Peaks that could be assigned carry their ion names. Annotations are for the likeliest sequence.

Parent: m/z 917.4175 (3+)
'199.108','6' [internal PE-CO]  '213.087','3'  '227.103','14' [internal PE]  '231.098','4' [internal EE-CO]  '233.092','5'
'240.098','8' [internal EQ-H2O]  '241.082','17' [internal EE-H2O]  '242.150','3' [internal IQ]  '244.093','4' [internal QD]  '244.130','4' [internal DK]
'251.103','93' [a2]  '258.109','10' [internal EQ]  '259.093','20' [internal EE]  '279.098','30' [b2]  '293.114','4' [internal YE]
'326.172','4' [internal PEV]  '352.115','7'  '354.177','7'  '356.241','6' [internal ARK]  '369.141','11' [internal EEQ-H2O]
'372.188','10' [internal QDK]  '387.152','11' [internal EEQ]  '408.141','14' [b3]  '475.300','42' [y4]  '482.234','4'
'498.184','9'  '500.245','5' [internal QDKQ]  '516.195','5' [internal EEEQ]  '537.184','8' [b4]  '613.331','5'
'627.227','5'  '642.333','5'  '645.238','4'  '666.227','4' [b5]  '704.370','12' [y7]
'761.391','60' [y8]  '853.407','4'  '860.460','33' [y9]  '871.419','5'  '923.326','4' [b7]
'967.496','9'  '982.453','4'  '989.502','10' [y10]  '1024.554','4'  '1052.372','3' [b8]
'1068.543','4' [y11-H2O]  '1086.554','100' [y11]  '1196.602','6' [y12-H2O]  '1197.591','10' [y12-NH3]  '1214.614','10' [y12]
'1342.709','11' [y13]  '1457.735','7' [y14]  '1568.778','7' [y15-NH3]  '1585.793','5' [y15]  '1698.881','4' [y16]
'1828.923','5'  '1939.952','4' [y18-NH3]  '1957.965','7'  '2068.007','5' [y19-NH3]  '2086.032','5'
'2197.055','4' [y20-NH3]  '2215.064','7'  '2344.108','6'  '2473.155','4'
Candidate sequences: {"DYEEEQEEIQDKQPEVGGGDARKT": 0.99}
Modifications: none | Molecular formula: C113H176N32O48 | Calculated monoisotopic mass: 2749.2315 Da | Mass error: -0.3 ppm | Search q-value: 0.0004 | Precursor neutral mass: 2749.231 Da | Specificity: one end was not made by the enzyme | Order not fixed by the main ion series: D1-Y2, Q6-E7, G18-D20, A21-T24

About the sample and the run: The sample was obtained from Caenorhabditis elegans. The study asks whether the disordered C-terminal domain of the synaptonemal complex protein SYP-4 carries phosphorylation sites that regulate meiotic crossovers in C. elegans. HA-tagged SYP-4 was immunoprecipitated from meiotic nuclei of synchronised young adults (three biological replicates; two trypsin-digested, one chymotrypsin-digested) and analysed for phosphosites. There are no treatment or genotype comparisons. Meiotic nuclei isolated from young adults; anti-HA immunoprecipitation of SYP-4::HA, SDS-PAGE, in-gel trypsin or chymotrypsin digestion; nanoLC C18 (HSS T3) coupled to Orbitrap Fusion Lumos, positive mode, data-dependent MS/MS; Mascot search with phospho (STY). Proteins were subjected to digestion with chymotrypsin.